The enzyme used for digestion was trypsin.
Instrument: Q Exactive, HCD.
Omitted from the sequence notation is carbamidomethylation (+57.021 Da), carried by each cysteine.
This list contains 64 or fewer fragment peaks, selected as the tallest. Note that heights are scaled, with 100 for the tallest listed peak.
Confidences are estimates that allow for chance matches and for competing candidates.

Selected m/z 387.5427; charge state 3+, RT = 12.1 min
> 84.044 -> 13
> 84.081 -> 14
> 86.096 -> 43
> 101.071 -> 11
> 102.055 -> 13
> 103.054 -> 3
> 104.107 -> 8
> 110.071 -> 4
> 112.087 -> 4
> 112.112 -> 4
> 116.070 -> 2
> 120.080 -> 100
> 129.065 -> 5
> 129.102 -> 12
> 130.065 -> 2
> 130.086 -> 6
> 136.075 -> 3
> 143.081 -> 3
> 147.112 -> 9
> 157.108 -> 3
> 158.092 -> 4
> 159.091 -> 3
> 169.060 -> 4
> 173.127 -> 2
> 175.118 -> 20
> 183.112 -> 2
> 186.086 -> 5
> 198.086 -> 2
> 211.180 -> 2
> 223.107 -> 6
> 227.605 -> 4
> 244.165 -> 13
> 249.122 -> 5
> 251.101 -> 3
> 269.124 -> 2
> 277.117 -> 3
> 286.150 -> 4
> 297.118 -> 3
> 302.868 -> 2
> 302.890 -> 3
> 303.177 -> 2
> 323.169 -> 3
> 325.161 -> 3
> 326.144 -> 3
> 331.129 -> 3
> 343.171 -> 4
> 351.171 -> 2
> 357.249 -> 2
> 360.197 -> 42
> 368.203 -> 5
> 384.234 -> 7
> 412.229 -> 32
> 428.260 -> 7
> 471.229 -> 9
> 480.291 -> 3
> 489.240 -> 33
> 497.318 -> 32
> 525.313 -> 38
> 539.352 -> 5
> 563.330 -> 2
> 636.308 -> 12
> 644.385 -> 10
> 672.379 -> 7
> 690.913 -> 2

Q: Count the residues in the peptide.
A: Residues: 10.

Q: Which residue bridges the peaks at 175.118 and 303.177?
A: Difference 128.059, in line with glutamine (Q) (residue mass 128.059).

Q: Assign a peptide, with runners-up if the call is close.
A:
* RPTGLFEGQR	confident

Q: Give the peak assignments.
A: imm(E-H2O) 84.044, imm(L/I) 86.096, imm(Q) 101.071, imm(E) 102.055, imm(R-NH3) 112.087, imm(F) 120.080, y1-H2O 157.108, y1-NH3 158.092, y1 175.118, int(GQ) 186.086, int(FE-CO) 249.122, int(FE) 277.117, y2-NH3 286.150, y2 303.177, y3-NH3 343.171, y3 360.197, a4 384.234, b4 412.229, y4-H2O 471.229, y4 489.240, a5 497.318, b5 525.313, y5 636.308, a6 644.385, b6 672.379